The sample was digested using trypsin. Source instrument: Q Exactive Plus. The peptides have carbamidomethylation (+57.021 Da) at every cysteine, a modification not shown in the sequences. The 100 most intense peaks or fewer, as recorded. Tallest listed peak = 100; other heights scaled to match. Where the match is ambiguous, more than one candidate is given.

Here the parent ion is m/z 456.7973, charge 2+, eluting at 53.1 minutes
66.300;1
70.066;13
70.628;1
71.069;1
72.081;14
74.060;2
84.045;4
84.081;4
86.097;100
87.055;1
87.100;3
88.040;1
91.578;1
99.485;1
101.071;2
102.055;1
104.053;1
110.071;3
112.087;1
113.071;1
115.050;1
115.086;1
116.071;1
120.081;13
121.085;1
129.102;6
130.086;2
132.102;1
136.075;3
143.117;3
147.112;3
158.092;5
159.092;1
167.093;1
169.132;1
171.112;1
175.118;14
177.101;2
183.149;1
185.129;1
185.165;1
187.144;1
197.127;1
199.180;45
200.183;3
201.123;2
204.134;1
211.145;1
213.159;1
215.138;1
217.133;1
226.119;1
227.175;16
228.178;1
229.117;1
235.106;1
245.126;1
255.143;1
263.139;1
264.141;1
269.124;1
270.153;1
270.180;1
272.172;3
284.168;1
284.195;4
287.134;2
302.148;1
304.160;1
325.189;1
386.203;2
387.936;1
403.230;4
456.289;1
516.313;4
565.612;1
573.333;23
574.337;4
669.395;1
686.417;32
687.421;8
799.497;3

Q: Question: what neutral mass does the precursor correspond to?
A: 911.580 Da; that is (m/z − 1.00728) times 2.

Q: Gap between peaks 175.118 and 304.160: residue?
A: Gap 129.042: glutamate (E), residue mass 129.043.

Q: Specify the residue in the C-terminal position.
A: Arginine (R)

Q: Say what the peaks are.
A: 175.12 = y_1, 304.16 = y_2, 403.23 = y_3, 516.31 = y_4, 573.33 = y_5, 686.42 = y_6, 799.50 = y_7, 227.18 = b_2, 158.09 = y_1-17, 287.13 = y_2-17, 386.20 = y_3-17, 669.40 = y_6-17, 199.18 = a_2, 143.12 = LG-28 internal, 171.11 = LG internal, 185.17 = LV-28 internal, 201.12 = VE-28 internal, 213.16 = LV internal, 229.12 = VE internal, 270.18 = GLV internal, 284.20 = LLG internal, 72.08 = imm(V), 84.05 = imm(E-18), 86.10 = imm(L/I), 102.06 = imm(E), 112.09 = imm(R-17), 87.10 = imm(L/I) isotope, 200.18 = a_2 isotope, 228.18 = b_2 isotope, 574.34 = y_5 isotope, 687.42 = y_6 isotope

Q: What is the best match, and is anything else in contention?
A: LLLGLVER
Confidence: 0.99
Not ruled out: none in contention

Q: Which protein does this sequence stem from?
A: ABC transporter domain-containing protein (PHATRDRAFT_45404, B7FXK6), residues 570 to 577.

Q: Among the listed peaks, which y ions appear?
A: y1, y2, y3, y4, y5, y6 and y7.

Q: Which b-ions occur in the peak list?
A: b2.